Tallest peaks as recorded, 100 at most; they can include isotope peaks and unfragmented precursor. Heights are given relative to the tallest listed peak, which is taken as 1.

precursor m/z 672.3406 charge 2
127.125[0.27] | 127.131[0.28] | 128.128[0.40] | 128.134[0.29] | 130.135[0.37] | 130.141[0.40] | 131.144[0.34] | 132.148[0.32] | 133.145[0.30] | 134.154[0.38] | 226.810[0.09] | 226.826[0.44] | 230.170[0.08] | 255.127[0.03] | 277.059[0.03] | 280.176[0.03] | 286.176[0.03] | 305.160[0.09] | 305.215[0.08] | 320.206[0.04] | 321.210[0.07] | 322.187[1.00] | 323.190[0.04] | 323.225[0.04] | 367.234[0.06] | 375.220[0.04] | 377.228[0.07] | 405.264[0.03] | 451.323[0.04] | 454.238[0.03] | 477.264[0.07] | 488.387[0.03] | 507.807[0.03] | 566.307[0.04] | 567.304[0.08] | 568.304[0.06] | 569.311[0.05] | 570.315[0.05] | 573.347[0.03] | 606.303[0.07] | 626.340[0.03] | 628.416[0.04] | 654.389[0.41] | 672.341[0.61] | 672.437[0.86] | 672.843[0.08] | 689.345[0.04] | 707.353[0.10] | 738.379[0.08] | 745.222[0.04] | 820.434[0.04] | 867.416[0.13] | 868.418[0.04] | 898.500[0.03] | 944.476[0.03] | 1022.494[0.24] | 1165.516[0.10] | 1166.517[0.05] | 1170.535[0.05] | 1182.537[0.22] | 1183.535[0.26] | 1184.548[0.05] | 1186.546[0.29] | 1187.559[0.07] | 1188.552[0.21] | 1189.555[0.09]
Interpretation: [TMTpro]-GDETLSDFR
Match probability: 99%
Theoretical neutral mass: 1342.6689 Da
Mass error: -1.7 ppm
Share of listed intensity explained: 58%
Protein: Probable phosphoglycerate mutase (Bd1254, Q6MNJ9)
Species: Bdellovibrio bacteriovorus
Order taken from the database: G1-D2, S6-D7, F8-R9
Fragment ions: y2 (322.187) | precursor(2+) (672.341) | tag reporter (128.128) | tag reporter (130.141) | tag reporter (134.154) | tag reporter (130.135) | tag reporter (131.144) | tag reporter (132.148) | tag reporter (133.145) | tag reporter (128.134) | tag reporter (127.131) | tag reporter (127.125) | b7 (1022.494) | y7 (867.416) | b4 (707.353) | y2-17 (305.160) | intact tag (305.215) | precursor(2+)+i (672.843) | y6 (738.379) | b2 (477.264) | b3 (606.303) | b5 (820.434) | b4-18 (689.345) | y7+i (868.418) | y2+i (323.190)

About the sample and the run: The sample was prepared from Bdellovibrio bacteriovorus HD100. Experimental condition: strain: HD100 and K-12 MG1655; material: cell pellet; genotype: wild type; medium: Ca/HEPES buffer. The protein sample was treated with trypsin for digestion. MS instrument: Orbitrap Fusion Lumos.